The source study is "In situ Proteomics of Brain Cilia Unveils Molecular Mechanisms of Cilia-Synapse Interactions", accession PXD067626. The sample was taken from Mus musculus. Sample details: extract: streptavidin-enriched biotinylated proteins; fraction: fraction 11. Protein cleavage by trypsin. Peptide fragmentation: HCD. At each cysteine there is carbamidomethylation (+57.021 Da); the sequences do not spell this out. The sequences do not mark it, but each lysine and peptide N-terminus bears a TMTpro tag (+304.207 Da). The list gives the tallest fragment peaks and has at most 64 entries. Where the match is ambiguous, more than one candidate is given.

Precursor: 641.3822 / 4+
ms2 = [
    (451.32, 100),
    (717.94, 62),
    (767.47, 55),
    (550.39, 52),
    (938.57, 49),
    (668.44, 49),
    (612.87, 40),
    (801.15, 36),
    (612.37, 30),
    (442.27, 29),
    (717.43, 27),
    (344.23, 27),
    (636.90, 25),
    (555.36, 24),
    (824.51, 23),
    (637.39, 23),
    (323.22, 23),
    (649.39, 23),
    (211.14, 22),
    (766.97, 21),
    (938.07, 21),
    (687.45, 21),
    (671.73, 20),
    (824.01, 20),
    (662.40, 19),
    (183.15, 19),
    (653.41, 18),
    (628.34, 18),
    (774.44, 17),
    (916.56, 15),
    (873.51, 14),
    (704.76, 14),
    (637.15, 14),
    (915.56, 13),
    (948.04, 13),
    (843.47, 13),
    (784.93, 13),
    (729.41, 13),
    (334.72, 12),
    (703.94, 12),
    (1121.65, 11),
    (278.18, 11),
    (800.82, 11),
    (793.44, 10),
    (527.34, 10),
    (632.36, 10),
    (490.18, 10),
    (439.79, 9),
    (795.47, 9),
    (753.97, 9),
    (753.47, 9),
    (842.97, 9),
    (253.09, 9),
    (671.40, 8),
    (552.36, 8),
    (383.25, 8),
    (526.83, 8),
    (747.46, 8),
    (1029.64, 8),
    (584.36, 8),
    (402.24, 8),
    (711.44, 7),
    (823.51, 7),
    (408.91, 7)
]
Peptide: HLLPLVQCPTLIVHGEK - 0.99
Molecular formula: C105[13C]14H198N26[15N]4O29S
Calculated mass: 2561.5013 Da
Matched intensity: 31%
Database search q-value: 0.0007
Source protein: Serine hydrolase BPHL (Bphl, Q8R164)
Residues the ladder does not order: P9-I12, G15-E16
Fragment matches:
451.32  y1
637.39  y3
774.44  y4
873.51  y5
649.39  y9++
729.41  y10++
793.44  y11++
842.97  y12++
948.04  y14++
632.36  y14+++
442.27  b1
555.36  b2
278.18  b2++
668.44  b3
334.72  b3++
383.25  b4++
439.79  b5++
784.93  y11-NH3++
843.47  y12++ isotope